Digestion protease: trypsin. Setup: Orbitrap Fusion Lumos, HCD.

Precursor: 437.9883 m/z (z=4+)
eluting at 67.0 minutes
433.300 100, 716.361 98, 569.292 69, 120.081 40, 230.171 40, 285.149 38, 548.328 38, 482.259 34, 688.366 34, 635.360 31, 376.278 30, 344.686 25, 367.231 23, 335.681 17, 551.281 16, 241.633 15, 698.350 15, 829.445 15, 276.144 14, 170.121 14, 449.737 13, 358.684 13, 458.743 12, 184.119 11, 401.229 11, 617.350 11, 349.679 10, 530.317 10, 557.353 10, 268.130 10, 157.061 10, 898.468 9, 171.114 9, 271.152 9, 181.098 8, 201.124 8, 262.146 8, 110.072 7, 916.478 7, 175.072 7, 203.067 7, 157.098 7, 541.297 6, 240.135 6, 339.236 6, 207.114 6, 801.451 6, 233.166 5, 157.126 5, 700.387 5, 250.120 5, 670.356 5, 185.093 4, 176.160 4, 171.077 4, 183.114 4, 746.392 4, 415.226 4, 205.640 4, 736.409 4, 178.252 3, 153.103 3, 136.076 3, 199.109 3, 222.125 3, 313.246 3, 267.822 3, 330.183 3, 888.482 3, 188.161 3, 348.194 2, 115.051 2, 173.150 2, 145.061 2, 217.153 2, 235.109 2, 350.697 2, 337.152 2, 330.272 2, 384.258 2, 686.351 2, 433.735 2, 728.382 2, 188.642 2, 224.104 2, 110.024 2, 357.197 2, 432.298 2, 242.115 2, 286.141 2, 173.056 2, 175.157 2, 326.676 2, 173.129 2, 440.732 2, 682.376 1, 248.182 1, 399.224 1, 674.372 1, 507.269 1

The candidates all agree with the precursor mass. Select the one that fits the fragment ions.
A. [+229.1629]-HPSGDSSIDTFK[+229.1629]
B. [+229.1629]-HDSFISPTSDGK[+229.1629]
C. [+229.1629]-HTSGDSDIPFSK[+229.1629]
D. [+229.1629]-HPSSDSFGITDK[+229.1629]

[+229.1629]-HDSFISPTSDGK[+229.1629], choice B. Matched b and y ions: 4 for A, 20 for B, 4 for C and 4 for D.

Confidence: high, 99%
Marked peaks: y1 376.278, y1++ 188.642, y2 433.300, y2++ 217.153, y3 548.328, y4 635.360, y5 736.409, b1 367.231, b1++ 184.119, b2 482.259, b2++ 241.633, b3 569.292, b3++ 285.149, b4 716.361, b4++ 358.684, b5 829.445, b5++ 415.226, b6 916.478, b6++ 458.743, b7++ 507.269, y3-H2O 530.317, y4-H2O 617.350, b3-H2O 551.281, b3-H2O++ 276.144, b4-H2O 698.350, b4-H2O++ 349.679, b6-H2O 898.468, b6-H2O++ 449.737, a1 339.236, a3 541.297, a4 688.366, a5 801.451, a6 888.482, p-NH3++++ 433.735, int DG-CO 145.061, int SP-CO 157.098, int PT-CO 171.114, int DG 173.056, int IS-CO 173.129, int DS-CO 175.072, int PT-H2O 181.098, int IS-H2O 183.114, int SP 185.093, int PT 199.109, int IS 201.124, int DS 203.067, int SF-CO 207.114, int SF 235.109, int SPT-H2O 268.130, int SPT 286.141, int SFI-H2O 330.183, int SFI 348.194, int ISPT 399.224, imm. H 110.072, imm. F 120.081, whole tag 230.171